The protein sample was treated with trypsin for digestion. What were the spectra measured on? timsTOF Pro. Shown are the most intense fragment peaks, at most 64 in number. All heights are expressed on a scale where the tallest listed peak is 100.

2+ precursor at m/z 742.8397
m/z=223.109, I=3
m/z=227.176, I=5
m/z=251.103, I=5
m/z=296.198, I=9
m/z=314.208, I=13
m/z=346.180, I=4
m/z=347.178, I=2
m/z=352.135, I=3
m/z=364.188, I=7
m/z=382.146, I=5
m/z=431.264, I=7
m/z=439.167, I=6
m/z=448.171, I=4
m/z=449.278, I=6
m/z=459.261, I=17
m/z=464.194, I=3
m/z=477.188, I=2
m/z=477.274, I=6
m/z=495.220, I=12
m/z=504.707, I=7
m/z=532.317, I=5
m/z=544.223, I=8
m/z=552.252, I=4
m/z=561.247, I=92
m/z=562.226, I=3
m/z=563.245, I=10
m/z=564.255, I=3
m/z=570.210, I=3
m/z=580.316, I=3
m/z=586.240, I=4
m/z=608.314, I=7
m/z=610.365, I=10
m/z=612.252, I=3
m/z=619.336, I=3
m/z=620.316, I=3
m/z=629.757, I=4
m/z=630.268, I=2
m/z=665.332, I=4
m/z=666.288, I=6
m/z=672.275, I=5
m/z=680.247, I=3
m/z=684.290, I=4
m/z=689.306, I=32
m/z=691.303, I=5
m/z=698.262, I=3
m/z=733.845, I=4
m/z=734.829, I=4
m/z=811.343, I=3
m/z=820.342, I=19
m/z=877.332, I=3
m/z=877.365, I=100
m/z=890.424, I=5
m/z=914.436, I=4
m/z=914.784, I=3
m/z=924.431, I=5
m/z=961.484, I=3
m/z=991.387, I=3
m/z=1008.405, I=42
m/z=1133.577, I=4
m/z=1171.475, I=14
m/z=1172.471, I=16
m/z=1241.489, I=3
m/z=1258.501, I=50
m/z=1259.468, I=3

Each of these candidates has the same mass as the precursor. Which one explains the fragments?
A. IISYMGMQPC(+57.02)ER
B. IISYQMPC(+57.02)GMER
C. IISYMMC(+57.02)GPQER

A

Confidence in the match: 0.99
Ion assignments:
223.109	internal SY-CO
227.176	b2
251.103	internal SY
296.198	b3-H2O
314.208	b3
352.135	internal YMG
364.188	internal ISY
382.146	internal SYM
439.167	internal SYMG
448.171	internal MGMQ
449.278	a4
459.261	b4-H2O
464.194	y3
477.274	b4
504.707	y8 2+
544.223	y4-NH3
561.247	y4
580.316	a5
586.240	y9 2+
608.314	b5
629.757	y10 2+
665.332	b6
672.275	y5-NH3
689.306	y5
733.845	prec-H2O 2+
820.342	y6
877.365	y7
924.431	b8
991.387	y8-NH3
1008.405	y8
1171.475	y9
1172.471	y9 M+1
1241.489	y10-NH3
1258.501	y10